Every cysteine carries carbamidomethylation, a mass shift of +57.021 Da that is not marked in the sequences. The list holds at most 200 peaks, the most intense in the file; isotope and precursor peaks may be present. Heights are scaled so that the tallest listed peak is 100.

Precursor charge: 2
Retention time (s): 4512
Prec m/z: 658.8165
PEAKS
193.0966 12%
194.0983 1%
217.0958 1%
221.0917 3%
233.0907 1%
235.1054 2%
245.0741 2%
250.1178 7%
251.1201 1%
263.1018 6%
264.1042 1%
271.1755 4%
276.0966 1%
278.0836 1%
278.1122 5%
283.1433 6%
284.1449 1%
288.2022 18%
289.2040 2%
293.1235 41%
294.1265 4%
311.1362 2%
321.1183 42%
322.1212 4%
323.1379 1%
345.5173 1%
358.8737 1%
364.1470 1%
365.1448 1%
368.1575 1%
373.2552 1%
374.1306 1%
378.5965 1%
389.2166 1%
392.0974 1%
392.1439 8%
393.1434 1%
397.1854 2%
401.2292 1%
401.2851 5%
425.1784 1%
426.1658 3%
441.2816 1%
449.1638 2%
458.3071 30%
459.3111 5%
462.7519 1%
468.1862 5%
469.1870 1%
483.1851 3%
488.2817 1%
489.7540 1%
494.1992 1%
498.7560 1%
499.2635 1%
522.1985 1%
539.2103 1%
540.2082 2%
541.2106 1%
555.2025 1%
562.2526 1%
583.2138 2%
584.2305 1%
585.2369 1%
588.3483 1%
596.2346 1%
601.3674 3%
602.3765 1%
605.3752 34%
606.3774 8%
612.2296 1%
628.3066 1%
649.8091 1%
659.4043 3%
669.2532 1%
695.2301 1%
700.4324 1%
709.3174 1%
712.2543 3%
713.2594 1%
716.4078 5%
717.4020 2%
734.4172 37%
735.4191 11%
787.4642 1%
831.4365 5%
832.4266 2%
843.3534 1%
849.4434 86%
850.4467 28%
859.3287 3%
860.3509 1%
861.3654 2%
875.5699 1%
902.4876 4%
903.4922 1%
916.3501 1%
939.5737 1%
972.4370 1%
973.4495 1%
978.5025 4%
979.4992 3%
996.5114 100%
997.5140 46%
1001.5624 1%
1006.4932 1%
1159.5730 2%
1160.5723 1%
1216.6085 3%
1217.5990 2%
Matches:
  (carb)-GGYFDEFGIIR, high, 99%
Chemical formula: C61H85N15O18; Calculated mass: 1315.6197 Da; Bond coverage: 8 of 10; Protein: Glucose-6-phosphate 1-dehydrogenase (G6PD, P11413); Observed mass: 1315.618 Da; Residues whose order the peaks leave open: G1-G2, I10-R11
Annotation:
m/z 193.0966: internal GY-CO
m/z 194.0983: internal GY-CO isotope
m/z 221.0917: internal GY
m/z 235.1054: internal FD-CO
m/z 245.0741: internal DE
m/z 263.1018: internal FD
m/z 264.1042: internal FD isotope
m/z 271.1755: y2-NH3+
m/z 283.1433: internal YF-CO
m/z 284.1449: internal YF-CO isotope
m/z 288.2022: y2+
m/z 289.2040: y2+ isotope
m/z 293.1235: a3+
m/z 294.1265: a3+ isotope
m/z 311.1362: internal YF
m/z 321.1183: b3+
m/z 322.1212: b3+ isotope
m/z 368.1575: internal GYF
m/z 374.1306: internal FDE-H2O
m/z 392.1439: internal FDE
m/z 393.1434: internal FDE isotope
m/z 401.2851: y3+
m/z 426.1658: internal YFD
m/z 441.2816: y4-NH3+
m/z 449.1638: internal DEFG
m/z 458.3071: y4+
m/z 459.3111: y4+ isotope
m/z 468.1862: b4+
m/z 469.1870: b4+ isotope
m/z 483.1851: internal GYFD
m/z 489.7540: y8-H2O++
m/z 498.7560: y8++
m/z 539.2103: internal FDEF
m/z 555.2025: internal YFDE
m/z 583.2138: b5+
m/z 588.3483: y5-NH3+
m/z 605.3752: y5+
m/z 606.3774: y5+ isotope
m/z 649.8091: parent-H2O++
m/z 712.2543: b6+
m/z 713.2594: b6+ isotope
m/z 716.4078: y6-H2O+
m/z 734.4172: y6+
m/z 735.4191: y6+ isotope
m/z 831.4365: y7-H2O+
m/z 849.4434: y7+
m/z 850.4467: y7+ isotope
m/z 859.3287: b7+
m/z 916.3501: b8+
m/z 978.5025: y8-H2O+
m/z 979.4992: y8-H2O+ isotope
m/z 996.5114: y8+
m/z 997.5140: y8+ isotope
m/z 1159.5730: y9+
m/z 1160.5723: y9+ isotope

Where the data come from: The material is from Homo sapiens. Experimental condition: strain: BT-474; material: cultured breast cancer cells; extract: full proteome, hydrophilic strong anion exchange fractionation; fraction: 21. The protease here was trypsin. Fragmentation type: HCD.